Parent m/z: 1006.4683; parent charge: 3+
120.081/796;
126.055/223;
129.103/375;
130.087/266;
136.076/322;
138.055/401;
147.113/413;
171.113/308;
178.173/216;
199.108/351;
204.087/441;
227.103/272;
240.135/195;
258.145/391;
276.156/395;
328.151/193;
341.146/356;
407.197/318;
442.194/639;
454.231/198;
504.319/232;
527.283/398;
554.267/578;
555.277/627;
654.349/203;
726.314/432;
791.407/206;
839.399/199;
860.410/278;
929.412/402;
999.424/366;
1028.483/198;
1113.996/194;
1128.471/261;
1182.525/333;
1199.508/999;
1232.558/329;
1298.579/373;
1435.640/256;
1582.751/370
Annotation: {"y1 +K": 147.113, "y2 +E": 276.156, "y3 +M": 407.197, "y4 +F": 554.267, "y6 +GD": 726.314, "y7 +L": 839.399, "y8 +C(+57.02)": 999.424, "y9 +E": 1128.471, "y10 +A": 1199.508, "y11 +V": 1298.579, "y12 +H": 1435.640, "y20(2+)": 1113.996, "y21(2+) +H": 1182.525, "b2 +TP": 199.108, "b3 +E": 328.151, "b4 +N": 442.194, "b5 +I": 555.277, "b6 +V": 654.349, "b7 +H": 791.407, "b15": 1582.751, "b16(2+) +H": 860.410, "b23(2+)": 1232.558, "y1-H2O": 129.103, "y1-NH3": 130.087, "y2-H2O": 258.145, "a2": 171.113, "a5": 527.283, "internal-PE": 227.103, "internal-PEN": 341.146, "internal-PENI": 454.231, "imm F": 120.081}
Rank 1: TPENIVHGSGSQLFDHVAEC(+57.02)LGDFMEK (near certain)
Error: +4.5 ppm
Cleavages seen: 17 of 26
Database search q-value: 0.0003
Observed mass: 3016.383 Da
Specificity: one end was not made by the enzyme

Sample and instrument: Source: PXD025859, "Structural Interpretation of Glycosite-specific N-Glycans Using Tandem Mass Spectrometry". Sample details: organism: Mus musculus; material: brain; treatment: sialidase. Protease used: trypsin. Fragment spectra were generated by HCD and measured on Orbitrap Fusion Lumos.